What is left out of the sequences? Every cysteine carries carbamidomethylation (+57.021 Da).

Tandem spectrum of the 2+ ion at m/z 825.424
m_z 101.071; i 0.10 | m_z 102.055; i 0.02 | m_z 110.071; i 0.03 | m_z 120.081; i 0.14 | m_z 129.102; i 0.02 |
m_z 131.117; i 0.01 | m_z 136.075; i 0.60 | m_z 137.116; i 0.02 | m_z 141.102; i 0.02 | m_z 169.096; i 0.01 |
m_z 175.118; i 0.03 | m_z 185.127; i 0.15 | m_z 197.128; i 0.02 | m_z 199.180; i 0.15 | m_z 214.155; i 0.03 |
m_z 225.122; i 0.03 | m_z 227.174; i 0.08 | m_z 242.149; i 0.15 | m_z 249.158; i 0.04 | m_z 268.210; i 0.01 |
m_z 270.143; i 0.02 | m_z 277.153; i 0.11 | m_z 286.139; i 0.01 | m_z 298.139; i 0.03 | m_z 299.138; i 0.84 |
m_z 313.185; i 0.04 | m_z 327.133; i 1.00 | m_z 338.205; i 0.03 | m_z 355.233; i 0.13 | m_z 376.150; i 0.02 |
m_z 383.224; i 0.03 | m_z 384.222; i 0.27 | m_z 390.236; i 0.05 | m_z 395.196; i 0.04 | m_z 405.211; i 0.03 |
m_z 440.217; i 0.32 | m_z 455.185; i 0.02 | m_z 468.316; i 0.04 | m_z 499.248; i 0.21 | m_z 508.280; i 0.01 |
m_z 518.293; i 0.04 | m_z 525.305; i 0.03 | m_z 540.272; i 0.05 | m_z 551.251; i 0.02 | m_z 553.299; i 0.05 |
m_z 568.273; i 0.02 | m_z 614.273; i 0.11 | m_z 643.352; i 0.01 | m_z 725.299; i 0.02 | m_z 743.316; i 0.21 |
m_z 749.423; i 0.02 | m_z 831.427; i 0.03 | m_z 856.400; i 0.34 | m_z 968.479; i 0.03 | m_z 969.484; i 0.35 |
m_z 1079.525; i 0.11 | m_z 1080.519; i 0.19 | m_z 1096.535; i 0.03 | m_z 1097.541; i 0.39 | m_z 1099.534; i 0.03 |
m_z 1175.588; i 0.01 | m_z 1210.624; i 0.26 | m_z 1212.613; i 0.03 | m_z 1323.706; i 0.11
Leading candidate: YYLIQLLEDDAQR[+10.0083]
Conf.: 99%
Close rivals: none
Modified residues: a heavy SILAC label on R13
Formula: C68[13C]6H114N14[15N]4O24
Calculated mass: 1648.8336 Da
Cleavages seen: 11 of 12
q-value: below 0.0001
Protein: Poly [ADP-ribose] polymerase 2 (PARP2, Q9UGN5)
Taxon: Homo sapiens
Neutral mass: 1648.833 Da
Stretches of unproven order: none
Interpreted peaks: Imm-Q = 101.071; Imm-E = 102.055; Imm-Y = 136.075; y(1) = 185.127; internal LI-CO = 199.180; internal IQ-CO = 214.155; internal LI = 227.174; internal IQ = 242.149; internal YL-CO = 249.158; internal YL = 277.153; a(2) = 299.138; y(2) = 313.185; b(2) = 327.133; internal LIQ = 355.233; y(3) = 384.222; internal YLI = 390.236; b(3) = 440.217; internal LIQL = 468.316; y(4) = 499.248; internal YLIQ = 518.293; a(4) = 525.305; y(9)-H2O++ = 540.272; b(4) = 553.299; y(5) = 614.273; y(6)-H2O = 725.299; y(6) = 743.316; y(7) = 856.400; y(8) = 969.484; y(9)-H2O = 1079.525; y(9)-NH3 = 1080.519; y(9) = 1097.541; y(10) = 1210.624; y(11) = 1323.706

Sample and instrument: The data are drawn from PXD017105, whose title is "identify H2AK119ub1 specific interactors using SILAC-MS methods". Species of origin: Homo sapiens. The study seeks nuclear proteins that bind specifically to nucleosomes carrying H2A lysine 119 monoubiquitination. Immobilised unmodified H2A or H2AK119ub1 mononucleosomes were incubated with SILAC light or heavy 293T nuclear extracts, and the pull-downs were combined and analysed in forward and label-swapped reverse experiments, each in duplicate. Sample conditions: strain: HEK293T; material: nuclear extract pull-down; extract: mononucleosome pull-down, in-gel digest; bait: H2AK119ub1 mononucleosome and unmodified H2A mononucleosome mixed. Protease: trypsin. Acquired on Q Exactive with HCD.